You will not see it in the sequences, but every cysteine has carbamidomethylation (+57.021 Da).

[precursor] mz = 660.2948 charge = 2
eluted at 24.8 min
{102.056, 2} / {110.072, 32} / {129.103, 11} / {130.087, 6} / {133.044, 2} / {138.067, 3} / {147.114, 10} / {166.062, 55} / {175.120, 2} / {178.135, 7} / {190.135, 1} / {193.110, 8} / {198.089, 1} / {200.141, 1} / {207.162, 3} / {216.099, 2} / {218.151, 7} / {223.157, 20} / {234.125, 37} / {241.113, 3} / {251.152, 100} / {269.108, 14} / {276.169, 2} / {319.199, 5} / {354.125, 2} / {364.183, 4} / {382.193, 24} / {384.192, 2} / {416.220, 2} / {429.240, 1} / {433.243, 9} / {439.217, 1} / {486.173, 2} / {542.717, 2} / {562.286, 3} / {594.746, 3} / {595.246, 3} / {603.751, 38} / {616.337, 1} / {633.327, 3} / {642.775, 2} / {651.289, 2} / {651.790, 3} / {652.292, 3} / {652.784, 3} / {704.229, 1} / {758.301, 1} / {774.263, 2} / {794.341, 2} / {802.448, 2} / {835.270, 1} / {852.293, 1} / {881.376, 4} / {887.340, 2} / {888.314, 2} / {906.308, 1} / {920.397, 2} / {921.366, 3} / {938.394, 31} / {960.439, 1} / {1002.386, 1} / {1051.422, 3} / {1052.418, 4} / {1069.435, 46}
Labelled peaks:
mz,ion
147.114,y1 +K
218.151,y2 +A
319.199,y3 +T
794.341,y7
881.376,y8 +S
938.394,y9 +G
1069.435,y10 +M
603.751,y11 2+ +H
251.152,b2 +IH
382.193,b3 +M
439.217,b4 +G
129.103,y1-H2O
130.087,y1-NH3
200.141,y2-H2O
416.220,y4-H2O
921.366,y9-NH3
1051.422,y10-H2O
1052.418,y10-NH3
594.746,y11-H2O 2+
364.183,b3-H2O
542.717,b10-H2O 2+
223.157,a2
651.289,precursor-H2O 2+
241.113,internal HM-CO
269.108,internal HM
102.056,imm(E)
110.072,imm(H)
133.044,imm(C(cam))
595.246,y11-H2O 2+ 13C
651.790,precursor-H2O 2+ 13C
652.292,precursor-H2O 2+ 13C2
Suggested sequence: IHMGSCAEN[+0.9840]TAK [high, 99%]
Chemical formula: C52H86N16O20S2 | Precursor neutral mass: 1318.575 Da | Residues the ladder does not order: C6-N9

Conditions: Derived from Homo sapiens. Sample details: method: Q Exactive, LC-MS/MS. Protein digestion was performed with trypsin. The fragments were produced by HCD.